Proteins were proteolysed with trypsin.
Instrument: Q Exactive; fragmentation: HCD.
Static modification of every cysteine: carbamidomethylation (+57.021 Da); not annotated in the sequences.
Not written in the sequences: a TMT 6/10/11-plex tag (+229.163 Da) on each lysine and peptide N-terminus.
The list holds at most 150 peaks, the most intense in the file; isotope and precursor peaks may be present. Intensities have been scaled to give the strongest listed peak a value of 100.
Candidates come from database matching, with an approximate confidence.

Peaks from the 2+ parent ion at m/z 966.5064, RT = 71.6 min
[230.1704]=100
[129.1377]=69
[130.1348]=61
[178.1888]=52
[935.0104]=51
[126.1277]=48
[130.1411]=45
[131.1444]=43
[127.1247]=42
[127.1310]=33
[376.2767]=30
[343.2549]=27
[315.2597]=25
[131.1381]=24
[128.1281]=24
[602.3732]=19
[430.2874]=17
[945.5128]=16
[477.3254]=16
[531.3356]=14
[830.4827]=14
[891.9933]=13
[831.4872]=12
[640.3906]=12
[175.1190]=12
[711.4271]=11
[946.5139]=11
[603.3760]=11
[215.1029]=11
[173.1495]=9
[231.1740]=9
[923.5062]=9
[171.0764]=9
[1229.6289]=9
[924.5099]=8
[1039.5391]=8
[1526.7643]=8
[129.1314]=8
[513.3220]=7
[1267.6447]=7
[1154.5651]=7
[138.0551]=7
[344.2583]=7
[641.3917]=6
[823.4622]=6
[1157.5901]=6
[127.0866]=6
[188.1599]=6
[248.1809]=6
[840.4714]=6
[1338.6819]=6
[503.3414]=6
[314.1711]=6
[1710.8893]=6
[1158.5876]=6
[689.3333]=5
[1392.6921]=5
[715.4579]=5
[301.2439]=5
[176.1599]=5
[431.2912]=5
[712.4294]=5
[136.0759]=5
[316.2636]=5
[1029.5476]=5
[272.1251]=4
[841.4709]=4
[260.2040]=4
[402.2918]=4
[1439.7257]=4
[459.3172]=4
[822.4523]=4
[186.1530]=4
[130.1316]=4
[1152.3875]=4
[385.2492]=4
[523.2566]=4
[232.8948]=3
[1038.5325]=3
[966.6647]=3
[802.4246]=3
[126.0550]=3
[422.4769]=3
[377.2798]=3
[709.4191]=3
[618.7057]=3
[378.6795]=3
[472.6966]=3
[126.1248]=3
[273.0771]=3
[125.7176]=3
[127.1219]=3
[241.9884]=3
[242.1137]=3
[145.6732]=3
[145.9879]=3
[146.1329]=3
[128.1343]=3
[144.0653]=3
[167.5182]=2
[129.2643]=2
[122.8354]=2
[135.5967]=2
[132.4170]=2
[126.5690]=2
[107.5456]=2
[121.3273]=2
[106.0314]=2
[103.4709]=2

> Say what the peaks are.
reporter = 126.1248; reporter = 126.1277; reporter = 127.1219; reporter = 127.1247; reporter = 127.1310; reporter = 128.1281; reporter = 128.1343; reporter = 129.1314; reporter = 129.1377; reporter = 130.1316; reporter = 130.1348; reporter = 130.1411; reporter = 131.1381; reporter = 131.1444; imm(Y) = 136.0759; tag ion = 230.1704; tag ion+i = 231.1740; a1 = 315.2597; a1+i = 316.2636; b1 = 343.2549; b1+i = 344.2583; y1 = 376.2767; y1+i = 377.2798; a2 = 402.2918; b2 = 430.2874; b2+i = 431.2912; y2-H2O = 459.3172; y2 = 477.3254; a3 = 503.3414; b3-H2O = 513.3220; b3 = 531.3356; b4 = 602.3732; b4+i = 603.3760; y3 = 640.3906; y3+i = 641.3917; y4 = 711.4271; y4+i = 712.4294; b5 = 715.4579; y5-H2O = 822.4523; b6 = 830.4827; b6+i = 831.4872; y5 = 840.4714; y5+i = 841.4709; y6-CH4SO = 923.5062; y6-CH4SO+i = 924.5099; b7 = 945.5128; b7+i = 946.5139; y7-CH4SO = 1038.5325; b9-CH4SO = 1157.5901; b9-CH4SO+i = 1158.5876

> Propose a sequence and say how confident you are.
ISTAIDDM(+15.99)EAYTK (prob. 99%)

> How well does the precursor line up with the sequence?
The expected m/z is 966.5054, making the error +1.0 ppm.